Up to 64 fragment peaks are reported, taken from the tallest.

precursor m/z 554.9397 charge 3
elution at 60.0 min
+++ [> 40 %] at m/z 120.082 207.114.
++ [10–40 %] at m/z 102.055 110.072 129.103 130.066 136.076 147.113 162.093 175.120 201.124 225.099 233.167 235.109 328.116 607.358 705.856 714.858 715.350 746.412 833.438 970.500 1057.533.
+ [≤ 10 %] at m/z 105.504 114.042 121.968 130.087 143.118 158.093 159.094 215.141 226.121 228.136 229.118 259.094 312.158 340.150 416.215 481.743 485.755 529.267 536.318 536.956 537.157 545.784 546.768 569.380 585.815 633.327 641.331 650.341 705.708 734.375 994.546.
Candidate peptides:
1. SFEEISHSLEESLR (prob. 0.99)
Formula: C71H111N19O27
Monoisotopic mass: 1661.7897 Da
Mass error: +4.6 ppm
Explained intensity: 62%
Bonds covered: 9 of 13
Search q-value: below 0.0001
Taxon: Saccharomyces cerevisiae
Precursor neutral mass: 1661.797 Da
Residues the ladder does not order: S1-F2, E10-L13
Matched peaks: 175.12 [y1]; 633.33 [y5]; 746.41 [y6]; 833.44 [y7]; 970.50 [y8]; 485.76 [y8^2]; 1057.53 [y9]; 529.27 [y9^2]; 585.82 [y10^2]; 650.34 [y11^2]; 714.86 [y12^2]; 235.11 [b2]; 158.09 [y1-NH3]; 641.33 [y11-H2O^2]; 705.86 [y12-H2O^2]; 207.11 [a2]; 201.12 [int. IS]; 225.10 [int. SH]; 259.09 [int. EE]; 102.06 [imm. E]; 110.07 [imm. H]; 120.08 [imm. F]

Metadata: The material is from Saccharomyces cerevisiae. Digestion enzyme: trypsin. For these spectra the fragmentation method was HCD.